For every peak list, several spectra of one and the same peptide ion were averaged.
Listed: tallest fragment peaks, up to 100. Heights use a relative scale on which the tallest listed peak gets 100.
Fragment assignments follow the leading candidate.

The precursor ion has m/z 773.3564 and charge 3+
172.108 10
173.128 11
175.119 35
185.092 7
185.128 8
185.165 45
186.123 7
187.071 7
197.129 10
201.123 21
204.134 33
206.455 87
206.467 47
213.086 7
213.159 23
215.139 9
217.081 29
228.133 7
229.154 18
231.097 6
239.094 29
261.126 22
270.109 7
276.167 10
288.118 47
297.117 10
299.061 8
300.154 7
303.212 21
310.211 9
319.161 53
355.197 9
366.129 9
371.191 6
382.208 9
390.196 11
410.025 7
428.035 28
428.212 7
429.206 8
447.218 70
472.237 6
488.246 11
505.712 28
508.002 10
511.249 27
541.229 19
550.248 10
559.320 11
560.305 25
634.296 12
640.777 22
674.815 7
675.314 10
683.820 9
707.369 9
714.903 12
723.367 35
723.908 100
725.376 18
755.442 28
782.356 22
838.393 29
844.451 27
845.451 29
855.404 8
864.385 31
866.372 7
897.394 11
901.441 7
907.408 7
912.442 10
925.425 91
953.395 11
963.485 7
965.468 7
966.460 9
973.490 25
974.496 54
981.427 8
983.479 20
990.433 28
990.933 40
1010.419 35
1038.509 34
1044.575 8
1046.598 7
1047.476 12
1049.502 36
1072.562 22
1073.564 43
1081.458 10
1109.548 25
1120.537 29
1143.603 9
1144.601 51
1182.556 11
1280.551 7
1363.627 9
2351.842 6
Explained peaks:
ion	m/z
a2	185.17
y2-H2O	186.12
y2	204.13
b2	213.16
y3	319.16
internal SDY	366.13
y4	390.20
y5	447.22
y10-NH3++	511.25
y6	560.31
y14-NH3++	674.82
y14-NH3++ M+1	675.31
y7	723.37
y8	838.39
y9-H2O	907.41
b10-H3PO4	912.44
y9	925.43
b9	953.40
b11-H3PO4	983.48
b10	1010.42
y10	1038.51
b11	1081.46
y11	1109.55
b13	1280.55
Candidate sequences:
* VIGT[Phospho]ATSENGAQAISDYLGAN[Deamidated]GK (0.80)
* VIGTAT[Phospho]SENGAQAISDYLGAN[Deamidated]GK (0.10)
* VIGTATS[Phospho]ENGAQAISDYLGAN[Deamidated]GK (0.10)
Positional isomers that this scan does not fully resolve.

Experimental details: Sampled organism(s): Escherichia coli. For these spectra the fragmentation method was HCD.